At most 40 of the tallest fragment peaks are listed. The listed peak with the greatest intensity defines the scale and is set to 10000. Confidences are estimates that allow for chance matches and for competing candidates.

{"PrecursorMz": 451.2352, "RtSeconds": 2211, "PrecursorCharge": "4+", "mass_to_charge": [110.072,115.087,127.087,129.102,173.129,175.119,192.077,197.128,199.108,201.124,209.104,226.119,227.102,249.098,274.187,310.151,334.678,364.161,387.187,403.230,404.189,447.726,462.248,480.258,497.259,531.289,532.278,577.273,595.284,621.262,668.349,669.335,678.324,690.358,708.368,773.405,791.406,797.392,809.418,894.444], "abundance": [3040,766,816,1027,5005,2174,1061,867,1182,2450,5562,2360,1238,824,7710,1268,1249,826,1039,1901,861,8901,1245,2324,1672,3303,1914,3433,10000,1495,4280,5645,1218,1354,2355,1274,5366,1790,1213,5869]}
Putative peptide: AHTGLDLTVPQ[Deamidated]HQEVR [0.98]
Modified residues: deamidation on Q11; Molecular formula: C77H124N24O26; Precursor mass error: -0.1 ppm; Explained intensity: 84%; Species: Homo sapiens; Order taken from the database: A1-H2, G4-L5
Assigned peaks: [(110.072, "immonium H"), (173.129, "internal-TV-CO"), (175.119, "y1+"), (197.128, "internal-VP"), (199.108, "internal-PQ[Deamidated]-CO"), (201.124, "internal-TV"), (209.104, "b2+"), (227.102, "internal-PQ[Deamidated]"), (274.187, "y2+"), (310.151, "b3+"), (334.678, "y5++"), (364.161, "internal-PQ[Deamidated]H"), (387.187, "internal-TGLD"), (403.230, "y3+"), (447.726, "y7++"), (462.248, "b5-H2O+"), (480.258, "b5+"), (497.259, "y8++"), (531.289, "y4+"), (577.273, "b6-H2O+"), (595.284, "b6+"), (621.262, "internal-PQ[Deamidated]HQE"), (668.349, "y5+"), (690.358, "b7-H2O+"), (708.368, "b7+"), (791.406, "b8-H2O+"), (797.392, "y6+"), (809.418, "b8+"), (894.444, "y7+")]

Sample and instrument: The sample under study is from Homo sapiens. Ions fragmented via HCD.